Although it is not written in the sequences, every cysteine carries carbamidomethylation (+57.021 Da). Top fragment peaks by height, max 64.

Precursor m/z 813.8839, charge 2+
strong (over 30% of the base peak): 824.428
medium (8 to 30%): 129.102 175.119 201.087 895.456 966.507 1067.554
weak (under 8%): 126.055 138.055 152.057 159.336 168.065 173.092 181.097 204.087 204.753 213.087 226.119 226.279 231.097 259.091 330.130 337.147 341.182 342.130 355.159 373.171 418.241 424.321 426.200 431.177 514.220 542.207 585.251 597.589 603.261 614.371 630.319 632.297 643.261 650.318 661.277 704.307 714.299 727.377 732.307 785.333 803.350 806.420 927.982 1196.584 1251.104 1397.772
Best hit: AEETETAAPPPDKDR - 0.99
Elemental formula: C67H107N19O28; Calculated monoisotopic mass: 1625.7533 Da; Bonds covered: 11 of 14; Source protein: Serine/threonine-protein phosphatase 4 regulatory subunit 2 (Ppp4r2, Q0VGB7); Position in protein: 273-287; Neutral mass: 1625.753 Da; Residues the ladder does not order: A1-E2, P11-D12, K13-D14
Interpreted peaks: [(173.092, "a2+"), (175.119, "y1+"), (201.087, "b2+"), (213.087, "PD internal"), (231.097, "ET internal"), (259.091, "EE internal"), (330.130, "b3+"), (341.182, "PDK internal"), (373.171, "ETAA internal"), (418.241, "y3+"), (431.177, "b4+"), (542.207, "b5-H2O+"), (630.319, "y5+"), (643.261, "b6-H2O+"), (650.318, "PPPDKD internal"), (661.277, "b6+"), (704.307, "a7+"), (714.299, "b7-H2O+"), (727.377, "y6+"), (732.307, "b7+"), (785.333, "b8-H2O+"), (803.350, "b8+"), (806.420, "y7-H2O+"), (824.428, "y7+"), (895.456, "y8+"), (966.507, "y9+"), (1067.554, "y10+"), (1196.584, "y11+")]

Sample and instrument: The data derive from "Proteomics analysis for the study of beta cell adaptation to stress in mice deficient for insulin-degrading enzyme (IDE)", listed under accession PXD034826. The origin of the sample is Mus musculus. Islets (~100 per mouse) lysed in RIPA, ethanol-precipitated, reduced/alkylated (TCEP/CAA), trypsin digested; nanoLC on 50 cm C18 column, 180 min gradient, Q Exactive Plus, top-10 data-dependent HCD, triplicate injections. The sample: strain: NOD; material: pancreatic islets. The digest was prepared with trypsin. Fragments with a clear isotope pattern were recalculated as singly charged ions.